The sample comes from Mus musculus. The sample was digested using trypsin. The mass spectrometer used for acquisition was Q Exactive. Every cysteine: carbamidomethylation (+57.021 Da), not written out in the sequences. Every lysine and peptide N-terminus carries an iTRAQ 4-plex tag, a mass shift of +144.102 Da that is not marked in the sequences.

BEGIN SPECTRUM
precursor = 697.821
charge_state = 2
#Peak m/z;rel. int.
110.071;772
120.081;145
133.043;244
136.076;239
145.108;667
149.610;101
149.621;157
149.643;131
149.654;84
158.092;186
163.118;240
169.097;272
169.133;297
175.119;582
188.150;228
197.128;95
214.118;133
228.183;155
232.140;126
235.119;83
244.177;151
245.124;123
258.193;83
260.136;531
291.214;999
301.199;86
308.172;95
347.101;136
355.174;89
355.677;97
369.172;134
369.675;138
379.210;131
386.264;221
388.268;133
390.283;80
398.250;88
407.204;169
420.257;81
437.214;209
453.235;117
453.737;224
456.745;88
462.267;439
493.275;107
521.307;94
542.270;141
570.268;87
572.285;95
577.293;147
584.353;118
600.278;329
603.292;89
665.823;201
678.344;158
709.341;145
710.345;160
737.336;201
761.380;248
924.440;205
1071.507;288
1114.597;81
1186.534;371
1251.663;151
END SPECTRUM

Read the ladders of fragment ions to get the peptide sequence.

Neutral mass 1393.627 Da (precursor m/z 697.821, 2+).

Reading the y ions from the C-terminus, with water plus a proton (19.018) as the start:
y1 175.119: +156.101 = R
y? 462.267: +287.148 = a gap, perhaps M + R
y? 577.293: +115.026 = D
y? 678.344: +101.051 = T
From the last y ion to the whole peptide (MH+): 716.29 = a stretch that the mass alone does not identify

Stepping through the b ions from the N-terminus, beginning from a proton (1.007):
b1 260.136: +259.129 = D with the terminal +144.10
b2 407.204: +147.068 = F
b3 570.268: +163.064 = Y

Joining the ladders at b 570.268 and y 678.344: 147.03 = M(+15.99)

What the steps support is DFYM(+15.99)TD{287.148}R; they leave the rest open.

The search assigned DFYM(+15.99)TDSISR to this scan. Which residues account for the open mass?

287.148 Da is SIS, whose residues add up to 287.148.
Its calculated mass is 1393.631 Da, and the precursor gives 1393.627.

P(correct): 0.99
Explained peaks: y1 175.119, y4 462.267, y5 577.293, y6 678.344, b1 260.136, b2 407.204, b3 570.268, y1-NH3 158.092, y2-NH3 245.124, y7-CH4SO 761.380, y8-CH4SO 924.440, y9-CH4SO 1071.507, a1 232.140, a2 379.210, a3 542.270, parent-CH4SO 2+ 665.823, imm. F 120.081, imm. Y 136.076, cleaved tag 145.108